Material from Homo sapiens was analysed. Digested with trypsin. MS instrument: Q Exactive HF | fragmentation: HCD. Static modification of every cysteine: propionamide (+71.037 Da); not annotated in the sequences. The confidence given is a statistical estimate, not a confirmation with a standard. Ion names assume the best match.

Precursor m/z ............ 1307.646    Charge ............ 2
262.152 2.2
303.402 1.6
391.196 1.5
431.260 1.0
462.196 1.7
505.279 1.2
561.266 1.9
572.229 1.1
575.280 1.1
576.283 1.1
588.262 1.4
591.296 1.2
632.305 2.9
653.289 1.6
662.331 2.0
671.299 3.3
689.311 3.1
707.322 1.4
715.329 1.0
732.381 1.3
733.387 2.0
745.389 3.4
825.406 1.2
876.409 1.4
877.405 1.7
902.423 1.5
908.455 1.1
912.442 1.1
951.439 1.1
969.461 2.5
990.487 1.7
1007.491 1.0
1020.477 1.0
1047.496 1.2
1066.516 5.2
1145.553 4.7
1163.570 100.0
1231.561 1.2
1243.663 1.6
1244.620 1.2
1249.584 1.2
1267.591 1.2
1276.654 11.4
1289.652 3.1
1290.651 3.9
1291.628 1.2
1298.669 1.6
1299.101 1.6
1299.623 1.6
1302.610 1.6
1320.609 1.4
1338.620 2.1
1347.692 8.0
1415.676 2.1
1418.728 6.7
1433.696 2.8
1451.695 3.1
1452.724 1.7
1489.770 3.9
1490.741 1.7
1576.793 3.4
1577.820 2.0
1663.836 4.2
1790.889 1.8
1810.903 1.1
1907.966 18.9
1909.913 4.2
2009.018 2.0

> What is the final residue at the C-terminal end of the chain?
Arginine [R].

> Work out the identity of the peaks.
262.152 = y2 +SR, 391.196 = y3 +E, 825.406 = y7, 912.442 = y8 +S, 969.461 = y9 +G, 1066.516 = y10 +P, 1163.570 = y11 +P, 1276.654 = y12 +L, 1347.692 = y13 +A, 1418.728 = y14 +A, 1489.770 = y15 +A, 745.389 = y15 2+, 1576.793 = y16 +S, 1663.836 = y17 +S, 1810.903 = y18 +F, 1907.966 = y19 +P, 2009.018 = y20 +T, 707.322 = b8, 951.439 = b10 +PF, 1267.591 = b14, 1338.620 = b15 +A, 1451.695 = b16 +L, 1145.553 = y11-H2O, 588.262 = b7-H2O, 689.311 = b8-H2O, 1020.477 = b11-H2O, 1249.584 = b14-H2O, 1320.609 = b15-H2O, 1433.696 = b16-H2O, 561.266 = internal-PFSSAA

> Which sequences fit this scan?
VSSSSGTTPFSSAAALPPGSYASLESR
Posterior probability: 99%

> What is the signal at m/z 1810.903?
The peak at m/z 1810.903 is y18: the last 18 residues (FSSAAALPPGSYASLESR), charge 1+.